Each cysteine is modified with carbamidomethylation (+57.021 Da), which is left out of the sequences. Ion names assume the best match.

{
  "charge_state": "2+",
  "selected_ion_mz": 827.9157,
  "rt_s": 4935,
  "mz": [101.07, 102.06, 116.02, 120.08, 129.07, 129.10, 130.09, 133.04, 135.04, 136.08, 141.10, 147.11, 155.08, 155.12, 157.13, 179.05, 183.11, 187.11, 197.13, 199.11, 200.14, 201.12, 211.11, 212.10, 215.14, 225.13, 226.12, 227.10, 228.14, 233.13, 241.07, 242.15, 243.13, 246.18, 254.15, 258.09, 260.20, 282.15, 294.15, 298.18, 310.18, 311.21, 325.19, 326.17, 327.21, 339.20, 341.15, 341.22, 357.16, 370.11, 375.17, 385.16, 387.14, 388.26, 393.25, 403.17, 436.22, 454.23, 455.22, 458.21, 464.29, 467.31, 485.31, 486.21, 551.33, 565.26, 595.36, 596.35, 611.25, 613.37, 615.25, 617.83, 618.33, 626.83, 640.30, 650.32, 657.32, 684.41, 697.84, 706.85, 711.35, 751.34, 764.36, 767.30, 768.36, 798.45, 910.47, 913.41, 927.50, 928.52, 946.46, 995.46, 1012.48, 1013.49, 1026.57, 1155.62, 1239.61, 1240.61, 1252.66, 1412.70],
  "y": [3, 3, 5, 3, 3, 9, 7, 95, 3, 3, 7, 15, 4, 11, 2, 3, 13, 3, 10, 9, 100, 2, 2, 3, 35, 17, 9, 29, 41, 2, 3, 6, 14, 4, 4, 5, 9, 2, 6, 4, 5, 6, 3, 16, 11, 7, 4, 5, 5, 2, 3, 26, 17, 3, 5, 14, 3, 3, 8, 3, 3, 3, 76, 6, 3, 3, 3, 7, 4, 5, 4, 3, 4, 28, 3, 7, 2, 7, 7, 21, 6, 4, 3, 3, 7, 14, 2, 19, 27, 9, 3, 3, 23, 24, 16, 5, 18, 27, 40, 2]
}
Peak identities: 147.11: y1, 260.20: y2, 388.26: y4, 485.31: y5, 613.37: y6, 684.41: y7, 798.45: y8, 927.50: y9, 1026.57: y10, 1155.62: y11, 1252.66: y12, 626.83: y12^2, 1412.70: y13, 706.85: y13^2, 243.13: b2, 403.17: b3, 129.10: y1-H2O, 130.09: y1-NH3, 596.35: y6-NH3, 910.47: y9-NH3, 617.83: y12-H2O^2, 618.33: y12-NH3^2, 697.84: y13-H2O^2, 225.13: b2-H2O, 385.16: b3-H2O, 611.25: b5-H2O, 102.06: a1, 215.14: a2, 375.17: a3, 226.12: internal PGA, 242.15: internal GAL, 326.17: internal PEV, 339.20: internal PGAL, 387.14: internal CPE, 455.22: internal PEVE, 486.21: internal CPEV, 640.30: internal PEVENA, 101.07: imm(Q), 133.04: imm(C(cam))
Rank 1: Q(+0.98)ICPEVENAQPGALK (prob. 99%)
Chemical formula: C70H115N19O25S; Intensity explained: 53%; Protein: Medium-chain acyl-CoA ligase ACSF2, mitochondrial (ACSF2, Q96CM8); Residues: 192-206; Residues whose order the peaks leave open: Q1-I2, G12-A13

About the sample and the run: Species of origin: Homo sapiens. Sample conditions: method: Q Exactive, LC-MS/MS. Proteins were subjected to digestion with trypsin. MS/MS fragmentation: HCD.